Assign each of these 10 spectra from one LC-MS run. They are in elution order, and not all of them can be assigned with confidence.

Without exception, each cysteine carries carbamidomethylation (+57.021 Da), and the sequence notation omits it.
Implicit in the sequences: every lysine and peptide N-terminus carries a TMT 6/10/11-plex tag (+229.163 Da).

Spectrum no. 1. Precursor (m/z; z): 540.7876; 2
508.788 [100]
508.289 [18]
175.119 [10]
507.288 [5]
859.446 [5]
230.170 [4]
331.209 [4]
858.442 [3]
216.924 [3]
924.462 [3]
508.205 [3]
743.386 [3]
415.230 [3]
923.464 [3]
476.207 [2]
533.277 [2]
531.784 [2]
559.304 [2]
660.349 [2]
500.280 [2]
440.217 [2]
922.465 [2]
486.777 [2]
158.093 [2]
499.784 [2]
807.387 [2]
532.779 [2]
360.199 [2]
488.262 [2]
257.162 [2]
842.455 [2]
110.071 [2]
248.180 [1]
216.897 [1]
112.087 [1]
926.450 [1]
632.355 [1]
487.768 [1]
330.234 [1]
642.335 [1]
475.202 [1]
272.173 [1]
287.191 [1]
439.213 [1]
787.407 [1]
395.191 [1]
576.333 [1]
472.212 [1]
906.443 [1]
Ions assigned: 175.119 y1 +R, 287.191 b1 +G, 488.262 b3 +NS, 559.304 b4 +A, 660.349 b5 +T, 807.387 b6 +M[Oxidation], 906.443 b7 +V, 158.093 y1-NH3, 257.162 y2-NH3, 642.335 b5-H2O, 743.386 b6-CH4SO, 842.455 b7-CH4SO, 632.355 a5, 508.788 precursor-CH4SO²⁺, 531.784 precursor-H2O²⁺, 112.087 immonium R-NH3, 230.170 whole tag
Best candidate: GNSATM[Oxidation]VR (90%)
Calculated mass: 1079.5596 Da
Share of listed intensity explained: 62%
Source protein: Mitochondrial coenzyme A transporter SLC25A42 (Slc25a42, P0C546)
Protein positions: 92-99
Protein's organism: Rattus norvegicus
Order not shown by the fragments: N2-S3

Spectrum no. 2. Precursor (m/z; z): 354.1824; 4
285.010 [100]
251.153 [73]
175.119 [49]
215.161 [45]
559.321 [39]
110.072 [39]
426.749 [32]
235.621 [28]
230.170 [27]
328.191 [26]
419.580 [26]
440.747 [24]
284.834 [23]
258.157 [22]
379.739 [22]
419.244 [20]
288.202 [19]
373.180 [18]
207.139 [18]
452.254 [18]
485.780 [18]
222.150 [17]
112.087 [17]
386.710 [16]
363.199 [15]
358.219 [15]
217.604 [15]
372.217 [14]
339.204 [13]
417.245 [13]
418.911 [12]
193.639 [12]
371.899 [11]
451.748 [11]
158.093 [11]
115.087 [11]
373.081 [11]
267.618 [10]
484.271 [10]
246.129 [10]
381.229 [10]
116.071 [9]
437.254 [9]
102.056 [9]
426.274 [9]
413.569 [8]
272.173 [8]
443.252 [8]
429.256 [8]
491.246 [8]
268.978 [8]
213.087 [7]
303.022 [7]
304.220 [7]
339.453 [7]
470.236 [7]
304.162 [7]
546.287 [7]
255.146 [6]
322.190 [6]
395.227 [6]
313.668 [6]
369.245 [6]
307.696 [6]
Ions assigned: 175.119 y1 +R, 267.618 y4²⁺ +PDM[Oxidation], 307.696 b3²⁺ +IDR, 372.217 b4²⁺ +E, 440.747 b5²⁺ +H, 158.093 y1-NH3, 258.157 y2-CH4SO, 470.236 y4-CH4SO, 235.621 y4-CH4SO²⁺, 102.056 immonium E, 110.072 immonium H, 112.087 immonium R-NH3, 230.170 whole tag
Best candidate: IDREHPDM[Oxidation]R (45%)

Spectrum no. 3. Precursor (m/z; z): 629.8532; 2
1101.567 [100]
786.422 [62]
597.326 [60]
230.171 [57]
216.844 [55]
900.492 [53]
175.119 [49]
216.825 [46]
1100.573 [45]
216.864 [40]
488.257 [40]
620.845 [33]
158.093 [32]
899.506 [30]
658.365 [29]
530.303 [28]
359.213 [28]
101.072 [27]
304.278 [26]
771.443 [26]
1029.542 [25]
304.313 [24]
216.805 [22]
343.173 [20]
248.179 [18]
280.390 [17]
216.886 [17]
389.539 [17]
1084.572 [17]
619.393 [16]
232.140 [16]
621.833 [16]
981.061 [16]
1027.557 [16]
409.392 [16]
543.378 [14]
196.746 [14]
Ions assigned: 175.119 y1 +R, 232.140 y2 +G, 530.303 y5 +GLQ, 658.365 y6 +Q, 771.443 y7 +I, 900.492 y8 +E, 359.213 b1 +E, 488.257 b2 +E, 786.422 b5 +IQG, 899.506 b6 +L, 1027.557 b7 +Q, 1084.572 b8 +G, 158.093 y1-NH3, 343.173 y3-NH3, 620.845 precursor-H2O²⁺, 101.072 immonium Q, 230.171 whole tag
Best candidate: EEIQGLQGR (99%)
Calculated mass: 1257.6880 Da
Share of listed intensity explained: 48%
Order not shown by the fragments: none

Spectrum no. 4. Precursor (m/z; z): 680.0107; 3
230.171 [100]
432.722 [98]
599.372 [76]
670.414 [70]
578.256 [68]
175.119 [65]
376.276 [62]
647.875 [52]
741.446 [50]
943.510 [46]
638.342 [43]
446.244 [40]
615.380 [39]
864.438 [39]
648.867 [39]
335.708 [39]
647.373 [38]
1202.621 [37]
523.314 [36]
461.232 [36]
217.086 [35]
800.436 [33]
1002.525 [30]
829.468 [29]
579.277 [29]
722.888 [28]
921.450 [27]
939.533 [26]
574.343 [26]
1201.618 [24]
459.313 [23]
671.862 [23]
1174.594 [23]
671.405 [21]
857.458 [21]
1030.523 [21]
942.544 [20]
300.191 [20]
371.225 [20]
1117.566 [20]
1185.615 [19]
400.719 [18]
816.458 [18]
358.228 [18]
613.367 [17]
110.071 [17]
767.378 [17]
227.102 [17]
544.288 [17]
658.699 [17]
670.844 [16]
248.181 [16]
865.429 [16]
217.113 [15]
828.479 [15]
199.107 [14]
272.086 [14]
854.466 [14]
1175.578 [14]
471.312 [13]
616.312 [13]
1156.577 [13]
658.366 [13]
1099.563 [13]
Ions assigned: 376.276 y1 +K, 523.314 y2 +M[Oxidation], 638.342 y3 +D, 767.378 y4 +E, 864.438 y5 +P, 432.722 y5²⁺, 921.450 y6 +G, 461.232 y6²⁺, 471.312 b3 +ALG, 599.372 b4 +Q, 670.414 b5 +A, 741.446 b6 +A, 828.479 b7 +S, 943.510 b8 +D, 1030.523 b9 +S, 1117.566 b10 +S, 1174.594 b11 +G, 459.313 y2-CH4SO, 574.343 y3-CH4SO, 800.436 y5-CH4SO, 400.719 y5-CH4SO²⁺, 857.458 y6-CH4SO, 1099.563 b10-H2O, 1156.577 b11-H2O, 230.171 whole tag
Best candidate: ALGQAASDSSGPEDM[Oxidation]K (99%)
Calculated mass: 2037.0090 Da
Share of listed intensity explained: 48%
Source protein: Nodal modulator 1 (Nomo1, D3ZSA9)
Protein positions: 1204-1219
Protein's organism: Rattus norvegicus
Order not shown by the fragments: A1-G3

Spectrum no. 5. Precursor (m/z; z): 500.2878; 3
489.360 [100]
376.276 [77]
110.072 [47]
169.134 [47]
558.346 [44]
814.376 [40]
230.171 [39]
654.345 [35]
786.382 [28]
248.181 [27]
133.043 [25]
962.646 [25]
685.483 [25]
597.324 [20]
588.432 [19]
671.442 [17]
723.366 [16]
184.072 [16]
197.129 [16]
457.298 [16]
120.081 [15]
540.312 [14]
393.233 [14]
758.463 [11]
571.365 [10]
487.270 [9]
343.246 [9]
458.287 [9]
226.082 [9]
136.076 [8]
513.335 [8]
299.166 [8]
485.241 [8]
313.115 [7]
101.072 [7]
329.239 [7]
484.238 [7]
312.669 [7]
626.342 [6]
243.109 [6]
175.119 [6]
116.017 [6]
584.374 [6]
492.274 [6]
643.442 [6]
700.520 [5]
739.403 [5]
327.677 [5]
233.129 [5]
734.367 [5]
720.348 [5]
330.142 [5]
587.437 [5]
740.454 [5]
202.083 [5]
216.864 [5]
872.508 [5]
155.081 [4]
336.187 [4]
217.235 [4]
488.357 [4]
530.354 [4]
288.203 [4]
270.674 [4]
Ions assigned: 376.276 y1 +K, 489.360 y2 +I, 588.432 y3 +V, 685.483 y4 +P, 343.246 y4²⁺, 393.233 b1 +Y, 597.324 b3 +FG, 654.345 b4 +G, 814.376 b5 +C, 786.382 a5, 120.081 immonium F, 133.043 immonium C(cam), 136.076 immonium Y, 230.171 whole tag
Best candidate: YFGGCPVIK (99%)
Calculated mass: 1497.8420 Da
Share of listed intensity explained: 46%
Source protein: ATP-dependent RNA helicase DHX30 (Dhx30, Q5BJS0)
Protein positions: 602-610
Protein's organism: Rattus norvegicus
Order not shown by the fragments: F2-G3

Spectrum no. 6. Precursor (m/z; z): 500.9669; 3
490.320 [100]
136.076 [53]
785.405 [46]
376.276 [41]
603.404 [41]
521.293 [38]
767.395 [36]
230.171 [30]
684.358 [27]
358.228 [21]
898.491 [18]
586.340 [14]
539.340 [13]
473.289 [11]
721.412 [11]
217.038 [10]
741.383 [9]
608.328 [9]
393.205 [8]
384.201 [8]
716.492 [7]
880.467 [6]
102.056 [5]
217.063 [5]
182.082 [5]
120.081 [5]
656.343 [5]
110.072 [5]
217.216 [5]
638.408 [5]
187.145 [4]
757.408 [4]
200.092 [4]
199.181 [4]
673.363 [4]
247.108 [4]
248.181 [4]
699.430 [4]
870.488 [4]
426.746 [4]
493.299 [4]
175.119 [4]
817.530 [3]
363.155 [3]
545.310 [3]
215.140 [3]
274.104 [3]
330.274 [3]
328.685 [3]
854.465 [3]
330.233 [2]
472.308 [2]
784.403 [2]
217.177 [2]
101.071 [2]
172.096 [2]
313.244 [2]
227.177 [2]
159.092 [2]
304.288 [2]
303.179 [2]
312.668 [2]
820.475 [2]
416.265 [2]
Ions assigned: 376.276 y1 +K, 490.320 y2 +N, 603.404 y3 +L, 716.492 y4 +L, 817.530 y5 +T, 358.228 b1 +Q, 521.293 b2 +Y, 684.358 b3 +Y, 785.405 b4 +T, 898.491 b5 +L, 472.308 y2-H2O, 473.289 y2-NH3, 767.395 b4-H2O, 330.233 a1, 493.299 a2, 757.408 a4, 870.488 a5, 187.145 internal-TL-CO, 199.181 internal-LL-CO, 215.140 internal-TL, 227.177 internal-LL, 101.071 immonium Q, 136.076 immonium Y, 230.171 whole tag
Best candidate: QYYTLLNK (99%)
Calculated mass: 1499.8754 Da
Share of listed intensity explained: 72%
Source protein: G3BP stress granule assembly factor 2 (G3bp2, A0ABK0L449)
Protein positions: 35-42
Protein's organism: Rattus norvegicus
Order not shown by the fragments: none

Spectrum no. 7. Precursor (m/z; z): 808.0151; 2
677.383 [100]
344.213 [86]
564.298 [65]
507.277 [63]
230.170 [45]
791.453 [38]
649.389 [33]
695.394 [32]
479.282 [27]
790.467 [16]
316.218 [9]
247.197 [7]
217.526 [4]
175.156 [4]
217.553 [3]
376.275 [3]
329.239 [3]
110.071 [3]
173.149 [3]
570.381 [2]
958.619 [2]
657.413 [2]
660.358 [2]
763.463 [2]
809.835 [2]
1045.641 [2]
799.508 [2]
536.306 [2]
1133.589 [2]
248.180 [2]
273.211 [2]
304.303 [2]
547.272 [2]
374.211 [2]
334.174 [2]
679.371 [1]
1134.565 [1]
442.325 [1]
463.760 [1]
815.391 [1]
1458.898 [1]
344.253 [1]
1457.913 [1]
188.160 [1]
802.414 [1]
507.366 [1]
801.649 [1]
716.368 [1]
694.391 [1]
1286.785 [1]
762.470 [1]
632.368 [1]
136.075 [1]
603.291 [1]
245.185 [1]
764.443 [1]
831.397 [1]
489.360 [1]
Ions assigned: 376.275 y1 +K, 489.360 y2 +L, 958.619 y7, 1045.641 y8 +S, 1286.785 y10 +LQ, 329.239 b1 +V, 442.325 b2 +L, 570.381 b3 +Q, 657.413 b4 +S, 799.508 precursor-NH3²⁺, 230.170 whole tag
Best candidate: VLQSPATTVLK (90%)
Calculated mass: 1614.0122 Da
Share of listed intensity explained: 11%
Source protein: Polyribonucleotide nucleotidyltransferase 1, mitochondrial (Pnpt1, G3V6G7)
Protein positions: 751-761
Protein's organism: Rattus norvegicus
Order not shown by the fragments: P5-V9

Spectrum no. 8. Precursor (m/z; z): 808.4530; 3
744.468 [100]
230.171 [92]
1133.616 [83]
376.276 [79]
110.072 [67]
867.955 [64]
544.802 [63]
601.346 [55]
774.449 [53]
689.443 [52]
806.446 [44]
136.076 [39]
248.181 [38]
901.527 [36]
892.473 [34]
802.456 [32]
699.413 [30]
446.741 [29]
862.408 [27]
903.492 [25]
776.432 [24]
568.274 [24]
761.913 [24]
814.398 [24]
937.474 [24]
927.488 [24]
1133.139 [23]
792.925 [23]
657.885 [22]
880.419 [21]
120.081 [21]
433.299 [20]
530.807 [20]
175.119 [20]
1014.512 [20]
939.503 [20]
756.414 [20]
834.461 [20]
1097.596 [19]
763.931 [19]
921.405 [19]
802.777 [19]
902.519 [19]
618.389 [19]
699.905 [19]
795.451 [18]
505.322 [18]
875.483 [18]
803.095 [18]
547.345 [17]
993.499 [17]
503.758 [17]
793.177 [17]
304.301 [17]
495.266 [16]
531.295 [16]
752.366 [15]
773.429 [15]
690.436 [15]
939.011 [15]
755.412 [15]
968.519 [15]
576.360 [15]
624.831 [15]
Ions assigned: 376.276 y1 +K, 505.322 y2 +E, 576.360 y3 +A, 689.443 y4 +L, 901.527 y6 +PD, 795.451 y12²⁺, 903.492 y14²⁺ +SE, 939.011 y15²⁺ +A, 547.345 b3 +GFL, 618.389 b4 +A, 834.461 b6 +SE, 761.913 b12²⁺, 867.955 b14²⁺ +PD, 802.456 precursor-H2O³⁺, 802.777 precursor-NH3³⁺, 120.081 immonium F, 136.076 immonium Y, 230.171 whole tag
Best candidate: GFLASEQYGALRPDLAEK (90%)
Calculated mass: 2422.3262 Da
Share of listed intensity explained: 32%
Source protein: 5', 3'-nucleotidase, cytosolic (Nt5c, D3ZWR1)
Protein positions: 104-121
Protein's organism: Rattus norvegicus
Order not shown by the fragments: G1-L3, S5-E6, Q7-R12, P13-D14

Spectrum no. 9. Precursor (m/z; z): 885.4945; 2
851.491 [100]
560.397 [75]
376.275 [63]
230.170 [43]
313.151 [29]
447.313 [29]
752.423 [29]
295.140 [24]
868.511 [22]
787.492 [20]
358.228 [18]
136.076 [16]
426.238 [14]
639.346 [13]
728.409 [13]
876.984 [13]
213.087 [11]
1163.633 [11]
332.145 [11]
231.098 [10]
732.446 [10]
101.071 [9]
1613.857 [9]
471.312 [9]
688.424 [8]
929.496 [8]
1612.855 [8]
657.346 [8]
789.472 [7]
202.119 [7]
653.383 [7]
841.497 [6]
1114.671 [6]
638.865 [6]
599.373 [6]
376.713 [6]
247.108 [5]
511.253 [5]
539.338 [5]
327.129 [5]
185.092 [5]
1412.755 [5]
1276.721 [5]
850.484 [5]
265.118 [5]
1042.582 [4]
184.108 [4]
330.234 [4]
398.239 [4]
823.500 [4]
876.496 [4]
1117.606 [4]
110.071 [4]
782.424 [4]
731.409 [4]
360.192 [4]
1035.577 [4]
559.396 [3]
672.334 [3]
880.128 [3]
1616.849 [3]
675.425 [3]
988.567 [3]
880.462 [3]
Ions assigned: 376.275 y1 +K, 539.338 y2 +Y, 653.383 y3 +N, 782.424 y4 +E, 929.496 y5 +F, 1042.582 y6 +I, 1412.755 y9 +LQE, 358.228 b1 +Q, 471.312 b2 +L, 599.373 b3 +Q, 728.409 b4 +E, 841.497 b5 +I, 988.567 b6 +F, 1117.606 b7 +E, 330.234 a1, 876.496 precursor-H2O²⁺, 876.984 precursor-NH3²⁺, 101.071 immonium Q, 136.076 immonium Y, 230.170 whole tag
Best candidate: QLQEIFENYK (99%)
Calculated mass: 1768.9765 Da
Share of listed intensity explained: 31%
Source protein: Nucleoprotein TPR (Tpr, F1MA98)
Protein positions: 674-683
Protein's organism: Rattus norvegicus
Order not shown by the fragments: none

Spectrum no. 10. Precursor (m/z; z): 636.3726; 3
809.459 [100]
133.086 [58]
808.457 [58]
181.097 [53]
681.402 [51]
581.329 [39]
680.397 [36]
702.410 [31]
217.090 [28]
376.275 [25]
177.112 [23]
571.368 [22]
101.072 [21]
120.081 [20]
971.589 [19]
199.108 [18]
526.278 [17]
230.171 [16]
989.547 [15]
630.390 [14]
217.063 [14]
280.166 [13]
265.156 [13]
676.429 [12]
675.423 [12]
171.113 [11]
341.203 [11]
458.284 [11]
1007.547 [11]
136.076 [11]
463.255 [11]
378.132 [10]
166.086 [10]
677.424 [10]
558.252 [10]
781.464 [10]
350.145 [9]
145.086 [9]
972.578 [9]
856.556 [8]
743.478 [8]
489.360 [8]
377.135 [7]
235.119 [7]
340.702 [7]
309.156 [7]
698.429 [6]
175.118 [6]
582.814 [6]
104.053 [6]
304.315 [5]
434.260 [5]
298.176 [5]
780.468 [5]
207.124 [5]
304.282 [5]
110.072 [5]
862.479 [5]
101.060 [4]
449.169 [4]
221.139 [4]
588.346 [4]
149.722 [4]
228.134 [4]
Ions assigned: 175.118 y1 +R, 630.390 y5, 743.478 y6 +I, 856.556 y7 +L, 971.589 y8 +D, 458.284 b2 +ID, 571.368 b3 +L, 702.410 b4 +M, 526.278 b7²⁺ +PHD, 582.814 b8²⁺ +L, 101.072 immonium Q, 104.053 immonium M, 110.072 immonium H, 230.171 whole tag
Best candidate: IDLMPHDLITQLLR (99%)
Calculated mass: 1906.0913 Da
Share of listed intensity explained: 19%
Order not shown by the fragments: I1-D2, P5-H6, T10-L13

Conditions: Species of origin: Rattus norvegicus. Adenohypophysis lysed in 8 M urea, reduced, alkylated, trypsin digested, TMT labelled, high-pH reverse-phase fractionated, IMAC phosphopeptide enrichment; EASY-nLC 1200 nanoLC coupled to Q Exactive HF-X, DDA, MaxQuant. Experimental condition: material: adenohypophysis; multiplexed conditions: negative control and GnRH (gonadorelin) treated. The enzyme used for digestion was trypsin. Fragmentation by HCD.